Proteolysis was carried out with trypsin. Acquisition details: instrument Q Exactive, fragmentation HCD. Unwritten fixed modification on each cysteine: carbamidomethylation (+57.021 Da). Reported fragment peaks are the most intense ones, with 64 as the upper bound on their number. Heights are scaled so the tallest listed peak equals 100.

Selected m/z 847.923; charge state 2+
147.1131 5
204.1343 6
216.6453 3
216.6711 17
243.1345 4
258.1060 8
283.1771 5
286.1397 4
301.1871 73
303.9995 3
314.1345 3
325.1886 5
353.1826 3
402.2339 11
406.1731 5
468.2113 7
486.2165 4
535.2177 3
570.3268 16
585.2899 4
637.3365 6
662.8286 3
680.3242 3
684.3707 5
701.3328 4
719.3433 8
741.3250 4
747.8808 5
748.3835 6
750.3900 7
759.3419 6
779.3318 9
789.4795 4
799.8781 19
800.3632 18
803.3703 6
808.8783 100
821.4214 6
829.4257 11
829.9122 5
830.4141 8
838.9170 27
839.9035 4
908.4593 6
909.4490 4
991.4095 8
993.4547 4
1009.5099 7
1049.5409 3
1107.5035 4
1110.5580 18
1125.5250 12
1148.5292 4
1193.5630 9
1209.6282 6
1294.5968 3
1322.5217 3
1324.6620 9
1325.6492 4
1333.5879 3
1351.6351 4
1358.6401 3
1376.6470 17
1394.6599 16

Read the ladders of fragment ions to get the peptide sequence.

The precursor has m/z 847.923 and charge 2+, which gives a neutral mass of 1693.831 Da.

Reading from the C-terminal end, the y series starts at water plus a proton (19.018):
y1 147.1131: +128.0953 = K
y2 204.1343: +57.0212 = G
y3 301.1871: +97.0528 = P
y4 402.2339: +101.0468 = T
y6 570.3268: +168.0929 = a gap consistent with A + P
y7 684.3707: +114.0439 = N
y8 821.4214: +137.0507 = H
y9 908.4593: +87.0379 = S
y10 1009.5099: +101.0506 = T
y11 1110.5580: +101.0481 = T
y12 1209.6282: +99.0702 = V
y13 1324.6620: +115.0338 = D
Difference between MH+ and the last y ion: 370.18 = a gap that this step does not resolve

b ions in order from the N-terminus, measured from a proton (1.007):
b ion 258.1060: +257.0987 = a gap consistent with A + W, or C(+57.02) + P, or E + Q
b ion 486.2165: +228.1105 = a gap consistent with D + L/I, or E + V, or M + P
b ion 585.2899: +99.0734 = V
b ion 1125.5250: +540.2351 = a gap that this step does not resolve
b ion 1394.6599: +269.1349 = a gap that this step does not resolve
From the last b ion to the whole peptide (MH+, less water): 282.17 = a gap that this step does not resolve

The complement of y 1324.6620 lies 113.08 from b 258.1060: L/I

Putting the steps together: <257.0987>LDVTTSHN<168.0929>TPGK. This is not a full sequence. Any L could be I.

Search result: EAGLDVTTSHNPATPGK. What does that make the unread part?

257.0987: EAG, 257.101 by calculation
168.0929: PA, 168.090 by calculation
The peptide's calculated mass is 1693.827 Da.

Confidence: 99%
Fragment assignments:
* 147.11 = y1+
* 204.13 = y2+
* 258.11 = b3+
* 283.18 = y3-H2O+
* 286.14 = int. GLD
* 301.19 = y3+
* 353.18 = b4-H2O+
* 402.23 = y4+
* 468.21 = b5-H2O+
* 486.22 = b5+
* 570.33 = y6+
* 585.29 = b6+
* 662.83 = y13++
* 684.37 = y7+
* 747.88 = y15++
* 748.38 = y15++ isotope
* 821.42 = y8+
* 838.92 = precursor-H2O++
* 908.46 = y9+
* 993.45 = b10-H2O+
* 1009.51 = y10+
* 1107.50 = b11-H2O+
* 1110.56 = y11+
* 1125.53 = b11+
* 1209.63 = y12+
* 1324.66 = y13+
* 1376.65 = b14-H2O+
* 1394.66 = b14+